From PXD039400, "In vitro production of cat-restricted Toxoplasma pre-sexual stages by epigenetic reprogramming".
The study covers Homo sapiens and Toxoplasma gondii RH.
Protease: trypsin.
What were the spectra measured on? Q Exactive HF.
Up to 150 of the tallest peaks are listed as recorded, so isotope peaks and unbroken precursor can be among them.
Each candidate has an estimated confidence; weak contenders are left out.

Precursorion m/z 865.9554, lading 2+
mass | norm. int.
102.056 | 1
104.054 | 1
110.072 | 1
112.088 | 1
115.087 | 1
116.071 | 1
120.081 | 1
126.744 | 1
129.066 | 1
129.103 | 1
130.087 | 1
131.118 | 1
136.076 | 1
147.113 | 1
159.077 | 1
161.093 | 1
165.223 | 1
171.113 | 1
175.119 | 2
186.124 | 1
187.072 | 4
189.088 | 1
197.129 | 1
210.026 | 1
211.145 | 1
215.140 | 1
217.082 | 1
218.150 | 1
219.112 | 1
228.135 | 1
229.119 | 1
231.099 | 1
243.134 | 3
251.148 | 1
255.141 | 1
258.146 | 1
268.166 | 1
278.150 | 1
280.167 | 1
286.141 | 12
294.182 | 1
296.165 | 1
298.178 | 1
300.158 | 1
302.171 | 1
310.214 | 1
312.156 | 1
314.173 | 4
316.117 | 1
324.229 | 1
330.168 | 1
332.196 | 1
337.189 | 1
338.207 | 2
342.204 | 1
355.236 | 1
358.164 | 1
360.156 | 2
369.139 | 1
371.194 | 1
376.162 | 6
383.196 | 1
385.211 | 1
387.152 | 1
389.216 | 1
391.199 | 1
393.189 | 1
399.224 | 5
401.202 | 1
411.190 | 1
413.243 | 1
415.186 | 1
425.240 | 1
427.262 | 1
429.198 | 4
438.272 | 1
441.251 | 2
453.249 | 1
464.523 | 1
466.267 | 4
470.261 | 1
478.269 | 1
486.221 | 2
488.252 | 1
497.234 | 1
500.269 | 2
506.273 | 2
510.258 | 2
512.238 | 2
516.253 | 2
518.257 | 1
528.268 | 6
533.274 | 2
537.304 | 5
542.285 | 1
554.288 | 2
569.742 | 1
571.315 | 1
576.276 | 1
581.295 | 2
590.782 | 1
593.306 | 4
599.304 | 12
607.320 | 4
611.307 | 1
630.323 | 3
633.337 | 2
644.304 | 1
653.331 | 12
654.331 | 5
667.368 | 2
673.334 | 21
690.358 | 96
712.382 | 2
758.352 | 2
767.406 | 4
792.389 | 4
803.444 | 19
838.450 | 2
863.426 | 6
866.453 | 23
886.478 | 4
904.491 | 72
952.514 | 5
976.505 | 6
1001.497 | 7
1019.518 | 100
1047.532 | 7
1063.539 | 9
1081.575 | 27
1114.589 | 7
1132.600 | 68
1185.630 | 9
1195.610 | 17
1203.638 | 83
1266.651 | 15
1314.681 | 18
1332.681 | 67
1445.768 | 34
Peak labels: 102.056 immonium E | 112.088 immonium R-NH3 | 159.077 a2 | 171.113 internal AV | 175.119 y1 | 187.072 b2 | 189.088 internal DT-CO | 197.129 internal TI-H2O | 211.145 internal IP | 215.140 internal TI | 217.082 internal DT | 229.119 internal LD | 243.134 internal LE | 258.146 a3 | 280.167 internal IPS-H2O | 286.141 b3 | 298.178 internal IPS | 300.158 internal ALD | 312.156 internal LDT-H2O | 314.173 internal LEA | 330.168 internal LDT | 342.204 internal VLE | 376.162 y2-NH3 | 393.189 y2 | 399.224 b4 | 401.202 internal ALDT | 413.243 internal AVLE | 429.198 internal EALD | 500.269 a5 | 506.273 y3 | 510.258 y8 2+ | 528.268 b5 | 576.276 y4-NH3 | 581.295 b6-H2O | 593.306 y4 | 599.304 b6 | 673.334 y5-NH3 | 690.358 y5 | 712.382 b7 | 803.444 y6 | 886.478 y7-H2O | 904.491 y7 | 1019.518 y8 | 1114.589 y9-H2O | 1132.600 y9 | 1185.630 y10-H2O | 1203.638 y10 | 1314.681 y11-H2O | 1332.681 y11 | 1445.768 y12
Possible sequences: {"DAVLEALDTIPSLW[Dioxidation]R": "fairly confident, 90%"}
Formula: C77H123N19O26
Theoretical neutral mass: 1729.8887 Da
Measured neutral mass: 1729.896 Da